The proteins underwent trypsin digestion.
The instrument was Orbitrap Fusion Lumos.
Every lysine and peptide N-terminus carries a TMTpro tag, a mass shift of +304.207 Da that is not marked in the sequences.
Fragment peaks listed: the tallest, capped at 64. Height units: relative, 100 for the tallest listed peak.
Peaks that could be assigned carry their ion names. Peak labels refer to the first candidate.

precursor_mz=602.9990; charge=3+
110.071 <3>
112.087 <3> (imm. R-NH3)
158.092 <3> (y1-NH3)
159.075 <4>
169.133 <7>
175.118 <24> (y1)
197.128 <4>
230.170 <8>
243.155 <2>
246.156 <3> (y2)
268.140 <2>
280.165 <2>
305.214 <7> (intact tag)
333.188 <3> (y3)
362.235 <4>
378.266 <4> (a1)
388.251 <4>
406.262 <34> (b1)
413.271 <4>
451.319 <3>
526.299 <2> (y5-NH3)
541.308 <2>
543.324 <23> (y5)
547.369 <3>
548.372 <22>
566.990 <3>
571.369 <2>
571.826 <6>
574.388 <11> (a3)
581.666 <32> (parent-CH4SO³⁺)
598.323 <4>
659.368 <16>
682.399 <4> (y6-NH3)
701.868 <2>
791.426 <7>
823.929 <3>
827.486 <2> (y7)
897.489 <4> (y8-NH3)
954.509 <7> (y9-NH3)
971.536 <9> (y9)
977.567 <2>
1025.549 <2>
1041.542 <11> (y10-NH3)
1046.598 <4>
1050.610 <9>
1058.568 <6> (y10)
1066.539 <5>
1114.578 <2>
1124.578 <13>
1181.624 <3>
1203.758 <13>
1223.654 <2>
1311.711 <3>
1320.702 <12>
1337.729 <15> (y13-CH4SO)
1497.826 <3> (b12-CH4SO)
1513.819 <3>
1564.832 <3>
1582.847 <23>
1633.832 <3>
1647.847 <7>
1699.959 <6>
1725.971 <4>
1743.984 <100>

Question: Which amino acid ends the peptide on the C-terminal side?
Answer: R (arginine).

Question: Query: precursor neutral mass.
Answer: M = (m/z − 1.00728) × 3 = 1805.975 Da.

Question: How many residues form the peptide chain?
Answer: It contains 14 residues.

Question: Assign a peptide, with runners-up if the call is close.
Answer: {"TPVM[Oxidation]SGSQRPLSAR": 0.99}

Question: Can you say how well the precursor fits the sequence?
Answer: The calculated value is m/z 602.9987, and the resulting error is +0.5 ppm.

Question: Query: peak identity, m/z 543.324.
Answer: The identity of the m/z 543.324 peak is y5: the last 5 residues (PLSAR), charge 1+.